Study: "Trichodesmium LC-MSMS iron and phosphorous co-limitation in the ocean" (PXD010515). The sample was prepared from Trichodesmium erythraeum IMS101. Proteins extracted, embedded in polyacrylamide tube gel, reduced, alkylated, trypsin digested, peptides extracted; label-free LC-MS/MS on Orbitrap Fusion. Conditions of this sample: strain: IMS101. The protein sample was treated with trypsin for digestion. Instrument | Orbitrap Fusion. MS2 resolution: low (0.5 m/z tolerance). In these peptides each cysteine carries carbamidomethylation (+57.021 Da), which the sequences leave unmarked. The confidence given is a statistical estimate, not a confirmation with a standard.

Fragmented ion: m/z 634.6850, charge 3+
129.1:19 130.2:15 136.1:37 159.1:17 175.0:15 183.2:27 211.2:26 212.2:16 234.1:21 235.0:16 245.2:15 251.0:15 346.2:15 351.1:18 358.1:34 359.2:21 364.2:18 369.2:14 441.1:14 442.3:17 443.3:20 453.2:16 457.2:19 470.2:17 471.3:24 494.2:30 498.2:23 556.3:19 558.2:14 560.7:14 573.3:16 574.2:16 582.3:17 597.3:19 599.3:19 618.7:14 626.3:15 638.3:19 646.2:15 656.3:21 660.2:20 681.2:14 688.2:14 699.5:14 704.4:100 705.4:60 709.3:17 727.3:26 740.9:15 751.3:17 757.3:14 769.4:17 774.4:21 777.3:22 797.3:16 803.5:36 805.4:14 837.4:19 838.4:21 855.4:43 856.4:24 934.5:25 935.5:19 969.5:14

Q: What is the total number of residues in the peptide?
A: The peptide is 18 residues long.

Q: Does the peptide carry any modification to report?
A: Nope.

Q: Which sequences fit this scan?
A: PATVETGAQIMVPLFISK
Chance of being right: 99%

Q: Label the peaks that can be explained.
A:
y1-H2O	129.1
y2	234.1
b4	369.2
a5	470.2
y4	494.2
b5	498.2
b6	599.3
b7-H2O	638.3
b7	656.3
y6	704.4
b8	727.3
y7	803.5
b9-H2O	837.4
b9	855.4
b9 M+1	856.4
y8	934.5
y8 M+1	935.5

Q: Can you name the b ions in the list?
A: b4, b5, b6, b7, b8 and b9.

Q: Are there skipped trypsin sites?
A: No, none.

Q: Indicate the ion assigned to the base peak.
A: That peak, m/z 704.4, is y6: the last 6 residues (PLFISK), charge 1+.

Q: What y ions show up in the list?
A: y2, y4, y6, y7 and y8.